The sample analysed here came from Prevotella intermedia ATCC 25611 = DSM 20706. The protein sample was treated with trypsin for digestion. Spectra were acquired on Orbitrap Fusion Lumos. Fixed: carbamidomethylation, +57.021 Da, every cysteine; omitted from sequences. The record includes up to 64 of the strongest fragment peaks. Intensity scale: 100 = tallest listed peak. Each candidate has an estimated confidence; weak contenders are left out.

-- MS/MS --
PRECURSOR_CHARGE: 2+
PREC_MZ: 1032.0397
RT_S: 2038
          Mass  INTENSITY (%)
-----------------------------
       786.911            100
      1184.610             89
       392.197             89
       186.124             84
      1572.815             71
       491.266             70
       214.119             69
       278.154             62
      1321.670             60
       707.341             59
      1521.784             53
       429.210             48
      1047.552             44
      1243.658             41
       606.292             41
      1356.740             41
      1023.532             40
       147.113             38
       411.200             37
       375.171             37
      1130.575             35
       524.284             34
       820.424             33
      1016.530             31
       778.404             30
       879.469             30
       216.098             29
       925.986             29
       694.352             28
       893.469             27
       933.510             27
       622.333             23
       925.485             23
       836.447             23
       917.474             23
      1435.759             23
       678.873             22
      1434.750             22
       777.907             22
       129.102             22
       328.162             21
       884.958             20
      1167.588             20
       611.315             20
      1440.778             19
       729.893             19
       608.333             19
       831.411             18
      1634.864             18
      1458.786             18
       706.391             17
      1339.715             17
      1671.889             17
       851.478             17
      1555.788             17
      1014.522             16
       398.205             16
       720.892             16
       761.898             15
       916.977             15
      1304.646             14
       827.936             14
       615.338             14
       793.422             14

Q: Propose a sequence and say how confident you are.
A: NVNTLSLHHNLLTDVNMK
Conf.: 0.99

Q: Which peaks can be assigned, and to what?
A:
mz,ion
129.102,y1-H2O+
147.113,y1+
186.124,a2+
214.119,b2+
216.098,int(NT)
278.154,y2+
328.162,b3+
375.171,y3-NH3+
392.197,y3+
411.200,b4-H2O+
429.210,b4+
491.266,y4+
524.284,y9++
606.292,y5+
611.315,b6-H2O+
622.333,b11++
678.873,b12++
707.341,y6+
777.907,b14-H2O++
778.404,b14-NH3++
786.911,b14++
820.424,y7+
827.936,b15-NH3++
836.447,b15++
851.478,a8+
879.469,b8+
884.958,b16-NH3++
893.469,b16++
916.977,y16-NH3++
917.474,y16-NH3++ iso1
925.485,y16++
925.986,y16++ iso1
933.510,y8+
1016.530,b9+
1023.532,prec-NH3++
1047.552,y9+
1130.575,b10+
1167.588,y10-NH3+
1184.610,y10+
1243.658,b11+
1304.646,y11-NH3+
1321.670,y11+
1339.715,b12-NH3+
1356.740,b12+
1434.750,y12+
1435.759,y12+ iso1
1521.784,y13+
1555.788,b14-NH3+
1572.815,b14+
1634.864,y14+
1671.889,b15+